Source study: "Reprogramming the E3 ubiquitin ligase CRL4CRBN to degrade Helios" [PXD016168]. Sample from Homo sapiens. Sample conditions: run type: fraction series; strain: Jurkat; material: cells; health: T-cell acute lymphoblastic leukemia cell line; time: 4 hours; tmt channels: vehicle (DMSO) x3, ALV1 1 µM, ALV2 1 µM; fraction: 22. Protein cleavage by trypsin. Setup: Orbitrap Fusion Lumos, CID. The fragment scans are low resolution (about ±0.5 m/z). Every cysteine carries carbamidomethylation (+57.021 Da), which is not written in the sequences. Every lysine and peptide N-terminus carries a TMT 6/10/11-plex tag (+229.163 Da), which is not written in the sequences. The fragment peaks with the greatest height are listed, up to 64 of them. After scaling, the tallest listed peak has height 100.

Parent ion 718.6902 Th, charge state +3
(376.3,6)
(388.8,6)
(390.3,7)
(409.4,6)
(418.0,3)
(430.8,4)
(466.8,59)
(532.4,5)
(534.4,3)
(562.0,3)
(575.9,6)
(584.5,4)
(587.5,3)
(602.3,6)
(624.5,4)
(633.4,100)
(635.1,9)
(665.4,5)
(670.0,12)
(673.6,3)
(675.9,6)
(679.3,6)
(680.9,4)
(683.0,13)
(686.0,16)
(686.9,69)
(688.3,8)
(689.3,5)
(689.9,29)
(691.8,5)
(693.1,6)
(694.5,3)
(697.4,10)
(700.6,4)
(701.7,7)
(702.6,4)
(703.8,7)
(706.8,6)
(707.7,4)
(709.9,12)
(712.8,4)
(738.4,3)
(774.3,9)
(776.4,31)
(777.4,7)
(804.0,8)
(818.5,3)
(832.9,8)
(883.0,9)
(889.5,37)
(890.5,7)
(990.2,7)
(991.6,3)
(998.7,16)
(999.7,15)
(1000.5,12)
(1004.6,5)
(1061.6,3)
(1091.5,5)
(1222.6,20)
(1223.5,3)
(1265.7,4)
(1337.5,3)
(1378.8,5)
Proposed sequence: KTEDMSDLPCESQR, high
Chemical formula: C82[13C]8H150N22[15N]2O32S2
Explained intensity: 54%
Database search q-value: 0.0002
Protein match: POC1 centriolar protein homolog B (POC1B, Q8TC44)
Protein's organism: Homo sapiens
Stretches of unproven order: S12-R14
Assignments:
| m/z | ion |
|---|---|
| 388.8 | y_6++ |
| 390.3 | y_3 |
| 409.4 | b_3++ |
| 466.8 | b_4++ |
| 532.4 | b_5++ |
| 575.9 | b_6++ |
| 587.5 | b_1 |
| 633.4 | b_7++ |
| 679.3 | y_5 |
| 688.3 | b_2 |
| 689.3 | b_2 isotope |
| 689.9 | b_8++ |
| 738.4 | b_9++ |
| 776.4 | y_6 |
| 777.4 | y_6 isotope |
| 818.5 | b_10++ |
| 883.0 | b_11++ |
| 889.5 | y_7 |
| 890.5 | y_7 isotope |
| 1004.6 | y_8 |
| 1091.5 | y_9 |
| 1222.6 | y_10 |
| 1223.5 | y_10 isotope |
| 1265.7 | b_7 |
| 1337.5 | y_11 |
| 1378.8 | b_8 |